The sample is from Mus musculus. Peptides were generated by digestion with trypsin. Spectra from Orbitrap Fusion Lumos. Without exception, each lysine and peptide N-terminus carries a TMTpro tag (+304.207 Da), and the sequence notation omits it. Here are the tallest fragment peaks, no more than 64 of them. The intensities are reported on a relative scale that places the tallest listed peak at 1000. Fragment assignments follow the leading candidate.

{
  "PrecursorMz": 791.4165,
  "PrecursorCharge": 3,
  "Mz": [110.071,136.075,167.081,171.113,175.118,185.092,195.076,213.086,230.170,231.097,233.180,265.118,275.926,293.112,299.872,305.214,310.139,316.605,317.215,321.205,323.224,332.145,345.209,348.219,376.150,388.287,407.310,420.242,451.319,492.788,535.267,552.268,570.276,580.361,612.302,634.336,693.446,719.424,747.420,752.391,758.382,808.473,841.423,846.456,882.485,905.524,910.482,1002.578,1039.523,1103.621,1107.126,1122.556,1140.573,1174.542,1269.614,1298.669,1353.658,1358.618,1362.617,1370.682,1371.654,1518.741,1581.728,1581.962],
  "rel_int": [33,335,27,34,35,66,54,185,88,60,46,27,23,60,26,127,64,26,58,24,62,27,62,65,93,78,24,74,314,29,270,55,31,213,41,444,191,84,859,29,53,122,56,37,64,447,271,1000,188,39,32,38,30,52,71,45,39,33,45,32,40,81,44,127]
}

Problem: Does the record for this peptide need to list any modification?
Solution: No reportable modification.

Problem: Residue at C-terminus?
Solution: Residue: lysine (K).

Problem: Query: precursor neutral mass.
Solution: 2371.228 Da, obtained as 3 × (m/z − 1.00728).

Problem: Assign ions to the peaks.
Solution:
451.319 y1
580.361 y2
693.446 y3
808.473 y4
905.524 y5
1002.578 y6
1103.621 y7
420.242 b1
535.267 b2
634.336 b3
747.420 b4
910.482 b5
1039.523 b6
1140.573 b7
1269.614 b8
492.788 y6-H2O++
1122.556 b7-H2O
719.424 a4
882.485 a5
185.092 int(PD-CO)
213.086 int(PD)
231.097 int(ET)
265.118 int(YE-CO)
293.112 int(YE)
310.139 int(PPD)
332.145 int(TET)
552.268 int(PPDLE)
136.075 imm(Y)
305.214 tag ion

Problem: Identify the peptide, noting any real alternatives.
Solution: DDVLYETETPPDLEK, 0.99

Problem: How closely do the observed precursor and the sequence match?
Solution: By calculation the m/z is 791.4170, which means an error of -0.6 ppm.

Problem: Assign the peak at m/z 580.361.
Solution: Peak at m/z 580.361, assigned y2: the last 2 residues (EK), charge 1+.